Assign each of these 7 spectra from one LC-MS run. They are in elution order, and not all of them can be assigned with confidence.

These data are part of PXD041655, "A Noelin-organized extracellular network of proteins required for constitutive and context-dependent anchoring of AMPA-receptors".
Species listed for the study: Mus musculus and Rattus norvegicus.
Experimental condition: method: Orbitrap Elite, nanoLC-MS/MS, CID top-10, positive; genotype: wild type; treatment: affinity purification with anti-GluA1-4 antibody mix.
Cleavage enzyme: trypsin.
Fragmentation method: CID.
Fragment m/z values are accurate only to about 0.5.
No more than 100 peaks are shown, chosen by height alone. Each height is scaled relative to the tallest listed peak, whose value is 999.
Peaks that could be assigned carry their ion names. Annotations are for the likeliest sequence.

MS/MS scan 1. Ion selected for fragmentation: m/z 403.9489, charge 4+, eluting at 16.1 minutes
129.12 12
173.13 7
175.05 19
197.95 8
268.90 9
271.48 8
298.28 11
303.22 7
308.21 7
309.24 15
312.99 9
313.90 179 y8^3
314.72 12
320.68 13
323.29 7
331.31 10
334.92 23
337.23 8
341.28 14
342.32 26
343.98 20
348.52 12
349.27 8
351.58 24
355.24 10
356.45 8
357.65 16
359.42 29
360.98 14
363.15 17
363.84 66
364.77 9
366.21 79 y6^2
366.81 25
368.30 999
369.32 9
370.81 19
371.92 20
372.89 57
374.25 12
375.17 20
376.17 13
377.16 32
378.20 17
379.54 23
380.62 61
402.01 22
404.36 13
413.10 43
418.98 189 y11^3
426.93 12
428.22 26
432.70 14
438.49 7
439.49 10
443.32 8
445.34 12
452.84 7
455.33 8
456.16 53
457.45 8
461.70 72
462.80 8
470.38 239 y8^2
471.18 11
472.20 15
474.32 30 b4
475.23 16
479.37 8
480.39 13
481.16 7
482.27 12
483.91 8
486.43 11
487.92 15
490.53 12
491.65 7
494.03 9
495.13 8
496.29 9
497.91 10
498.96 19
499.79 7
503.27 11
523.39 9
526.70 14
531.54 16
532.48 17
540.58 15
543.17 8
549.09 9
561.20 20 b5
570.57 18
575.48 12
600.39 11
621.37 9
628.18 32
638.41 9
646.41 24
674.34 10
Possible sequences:
  [Formyl]-DSKDSLHANTANRR [65%]
  DS[Formyl]KDSLHANTANRR [20%]
The site of the modification is ambiguous.
Measured neutral mass: 1611.766 Da

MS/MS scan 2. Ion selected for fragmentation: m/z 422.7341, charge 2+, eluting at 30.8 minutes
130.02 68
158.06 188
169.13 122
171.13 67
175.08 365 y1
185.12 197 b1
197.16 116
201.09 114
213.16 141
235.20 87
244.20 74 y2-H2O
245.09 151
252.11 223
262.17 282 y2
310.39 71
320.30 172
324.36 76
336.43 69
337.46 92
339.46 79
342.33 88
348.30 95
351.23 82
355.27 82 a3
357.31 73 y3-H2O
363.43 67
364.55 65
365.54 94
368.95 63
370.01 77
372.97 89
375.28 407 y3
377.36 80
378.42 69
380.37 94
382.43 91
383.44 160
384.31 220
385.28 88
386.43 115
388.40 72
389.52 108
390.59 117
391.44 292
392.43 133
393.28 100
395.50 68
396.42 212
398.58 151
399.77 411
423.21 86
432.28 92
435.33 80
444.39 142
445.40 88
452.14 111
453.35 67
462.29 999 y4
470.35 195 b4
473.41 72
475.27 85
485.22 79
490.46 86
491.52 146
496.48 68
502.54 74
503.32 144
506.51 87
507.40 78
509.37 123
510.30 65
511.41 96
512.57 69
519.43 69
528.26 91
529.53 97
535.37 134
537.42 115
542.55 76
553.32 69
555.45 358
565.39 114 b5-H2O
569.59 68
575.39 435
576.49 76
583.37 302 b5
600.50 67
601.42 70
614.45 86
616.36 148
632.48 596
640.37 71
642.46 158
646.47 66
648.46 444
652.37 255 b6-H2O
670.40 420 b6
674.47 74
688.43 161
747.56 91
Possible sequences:
  [Formyl]-RPTSLSR [80%]
  RPT[Formyl]SLSR [5%]
The site of the modification is ambiguous.
Measured neutral mass: 843.454 Da

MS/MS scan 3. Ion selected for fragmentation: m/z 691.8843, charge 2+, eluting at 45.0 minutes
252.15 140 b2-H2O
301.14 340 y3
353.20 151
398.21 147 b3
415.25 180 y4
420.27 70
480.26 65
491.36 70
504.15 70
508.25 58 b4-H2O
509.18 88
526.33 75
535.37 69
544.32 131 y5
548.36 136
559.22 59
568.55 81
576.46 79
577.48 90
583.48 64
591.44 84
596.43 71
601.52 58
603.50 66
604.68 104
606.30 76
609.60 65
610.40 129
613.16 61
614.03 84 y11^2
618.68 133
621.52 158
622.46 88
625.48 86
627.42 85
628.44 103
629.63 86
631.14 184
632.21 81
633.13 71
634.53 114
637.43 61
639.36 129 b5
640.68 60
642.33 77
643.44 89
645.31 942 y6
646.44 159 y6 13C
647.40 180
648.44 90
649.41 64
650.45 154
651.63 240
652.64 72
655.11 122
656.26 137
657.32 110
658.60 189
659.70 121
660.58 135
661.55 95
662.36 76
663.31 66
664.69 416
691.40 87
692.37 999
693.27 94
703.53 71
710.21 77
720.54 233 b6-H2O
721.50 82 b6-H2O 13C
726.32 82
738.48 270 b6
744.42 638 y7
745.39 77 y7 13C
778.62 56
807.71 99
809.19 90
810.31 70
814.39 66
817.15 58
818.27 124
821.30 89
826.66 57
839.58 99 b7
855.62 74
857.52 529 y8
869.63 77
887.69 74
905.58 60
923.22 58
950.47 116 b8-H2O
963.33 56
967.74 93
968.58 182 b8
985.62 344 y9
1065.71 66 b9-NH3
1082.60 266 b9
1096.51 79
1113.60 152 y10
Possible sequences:
  [Formyl]-KLQQLVTENPGK [45%]
  K[Formyl]LQQLVTENPGK [45%]
The site of the modification is ambiguous.
Measured neutral mass: 1381.754 Da

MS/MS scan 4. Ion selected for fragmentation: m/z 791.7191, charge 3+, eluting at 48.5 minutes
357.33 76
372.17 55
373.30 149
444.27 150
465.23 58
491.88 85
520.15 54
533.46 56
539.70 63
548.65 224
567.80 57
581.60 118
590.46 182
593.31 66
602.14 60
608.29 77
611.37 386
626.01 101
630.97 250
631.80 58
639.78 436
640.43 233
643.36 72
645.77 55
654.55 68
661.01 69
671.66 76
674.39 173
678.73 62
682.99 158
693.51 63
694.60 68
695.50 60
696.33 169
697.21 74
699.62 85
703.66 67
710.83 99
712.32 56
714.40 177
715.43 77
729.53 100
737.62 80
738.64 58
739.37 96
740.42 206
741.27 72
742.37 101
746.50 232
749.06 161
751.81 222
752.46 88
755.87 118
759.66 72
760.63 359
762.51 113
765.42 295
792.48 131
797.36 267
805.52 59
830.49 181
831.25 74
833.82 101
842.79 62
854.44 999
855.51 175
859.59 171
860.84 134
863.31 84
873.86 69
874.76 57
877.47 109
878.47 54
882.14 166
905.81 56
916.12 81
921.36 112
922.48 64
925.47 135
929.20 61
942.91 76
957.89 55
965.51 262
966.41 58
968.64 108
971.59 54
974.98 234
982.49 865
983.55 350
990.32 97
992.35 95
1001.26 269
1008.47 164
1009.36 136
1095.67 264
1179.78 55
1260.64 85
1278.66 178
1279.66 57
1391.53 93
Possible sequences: not identified
Measured neutral mass: 2372.135 Da

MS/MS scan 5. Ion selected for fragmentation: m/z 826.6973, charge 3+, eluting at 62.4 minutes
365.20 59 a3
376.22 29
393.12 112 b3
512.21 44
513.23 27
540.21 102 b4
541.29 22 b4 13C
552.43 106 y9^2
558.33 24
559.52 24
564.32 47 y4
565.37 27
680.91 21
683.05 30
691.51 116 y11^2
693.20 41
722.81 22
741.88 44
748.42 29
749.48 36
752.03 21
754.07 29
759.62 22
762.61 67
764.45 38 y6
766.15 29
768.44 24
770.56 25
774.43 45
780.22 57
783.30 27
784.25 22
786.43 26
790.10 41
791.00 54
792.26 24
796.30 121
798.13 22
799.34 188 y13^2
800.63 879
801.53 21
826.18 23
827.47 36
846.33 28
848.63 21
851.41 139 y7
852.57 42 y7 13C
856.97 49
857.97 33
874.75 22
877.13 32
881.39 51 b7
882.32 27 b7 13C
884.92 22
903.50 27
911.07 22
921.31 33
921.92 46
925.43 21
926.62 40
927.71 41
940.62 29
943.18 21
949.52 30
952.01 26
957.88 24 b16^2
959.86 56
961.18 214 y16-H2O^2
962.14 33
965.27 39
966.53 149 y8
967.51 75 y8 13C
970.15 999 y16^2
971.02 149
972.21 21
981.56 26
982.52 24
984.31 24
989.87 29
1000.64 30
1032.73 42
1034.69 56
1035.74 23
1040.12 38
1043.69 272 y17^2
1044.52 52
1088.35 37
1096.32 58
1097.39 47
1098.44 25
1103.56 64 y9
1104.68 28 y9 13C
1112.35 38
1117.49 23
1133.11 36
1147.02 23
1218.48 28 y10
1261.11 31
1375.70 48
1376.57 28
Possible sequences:
  [Formyl]-INHFPEDTDYDHDSAEYLLR [85%]
Share of listed intensity explained: 45%
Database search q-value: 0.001
Measured neutral mass: 2477.070 Da

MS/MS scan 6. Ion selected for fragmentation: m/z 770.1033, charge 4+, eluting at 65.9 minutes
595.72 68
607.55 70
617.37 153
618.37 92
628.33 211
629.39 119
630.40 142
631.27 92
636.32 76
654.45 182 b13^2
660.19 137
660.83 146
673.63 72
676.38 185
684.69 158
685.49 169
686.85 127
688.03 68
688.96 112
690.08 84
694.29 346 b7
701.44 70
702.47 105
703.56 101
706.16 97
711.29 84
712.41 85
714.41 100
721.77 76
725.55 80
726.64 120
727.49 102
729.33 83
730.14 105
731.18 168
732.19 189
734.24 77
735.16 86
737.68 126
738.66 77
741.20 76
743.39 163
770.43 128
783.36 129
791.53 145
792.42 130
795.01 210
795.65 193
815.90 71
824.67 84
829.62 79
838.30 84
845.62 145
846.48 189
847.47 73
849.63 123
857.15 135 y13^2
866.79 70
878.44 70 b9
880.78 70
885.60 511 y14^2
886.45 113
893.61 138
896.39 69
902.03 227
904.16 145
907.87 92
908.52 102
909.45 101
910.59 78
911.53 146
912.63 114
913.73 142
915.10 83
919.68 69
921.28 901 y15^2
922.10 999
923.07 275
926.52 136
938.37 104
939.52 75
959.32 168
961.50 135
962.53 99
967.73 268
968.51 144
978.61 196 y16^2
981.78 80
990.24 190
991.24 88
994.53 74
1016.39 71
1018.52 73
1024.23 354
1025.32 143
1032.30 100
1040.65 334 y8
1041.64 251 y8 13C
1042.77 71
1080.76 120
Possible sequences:
  VTTAASYSPDQDAGFLQM[Oxidation]HDFFQQDLK with an M+1 precursor [98%]
Share of listed intensity explained: 20%
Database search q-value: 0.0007
Measured neutral mass: 3076.384 Da (M+1 peak)

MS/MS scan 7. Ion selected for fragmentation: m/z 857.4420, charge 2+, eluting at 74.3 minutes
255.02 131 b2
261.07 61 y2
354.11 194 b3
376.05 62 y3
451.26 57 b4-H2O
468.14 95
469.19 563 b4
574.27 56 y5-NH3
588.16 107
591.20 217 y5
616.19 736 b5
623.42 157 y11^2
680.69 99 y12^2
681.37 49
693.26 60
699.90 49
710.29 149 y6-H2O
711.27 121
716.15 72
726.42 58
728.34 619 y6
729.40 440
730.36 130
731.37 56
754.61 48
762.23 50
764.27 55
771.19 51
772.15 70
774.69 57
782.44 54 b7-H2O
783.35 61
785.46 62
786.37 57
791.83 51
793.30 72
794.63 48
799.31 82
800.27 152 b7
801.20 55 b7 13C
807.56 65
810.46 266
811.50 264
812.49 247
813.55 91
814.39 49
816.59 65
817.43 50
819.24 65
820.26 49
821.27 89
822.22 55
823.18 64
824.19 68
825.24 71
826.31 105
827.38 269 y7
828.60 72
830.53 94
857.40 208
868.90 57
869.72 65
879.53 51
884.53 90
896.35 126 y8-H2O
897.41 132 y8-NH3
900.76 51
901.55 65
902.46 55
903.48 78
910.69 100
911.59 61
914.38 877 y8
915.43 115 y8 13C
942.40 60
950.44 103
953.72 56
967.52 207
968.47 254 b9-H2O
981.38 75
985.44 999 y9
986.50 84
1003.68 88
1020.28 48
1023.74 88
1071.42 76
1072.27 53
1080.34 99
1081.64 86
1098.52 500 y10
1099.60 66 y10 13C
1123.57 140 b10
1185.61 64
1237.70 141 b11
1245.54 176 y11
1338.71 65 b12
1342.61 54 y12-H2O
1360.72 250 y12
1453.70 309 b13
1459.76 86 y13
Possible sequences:
  [Formyl]-LIVDFLASVHNTDNK [85%]
Share of listed intensity explained: 57%
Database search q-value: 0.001
Measured neutral mass: 1712.869 Da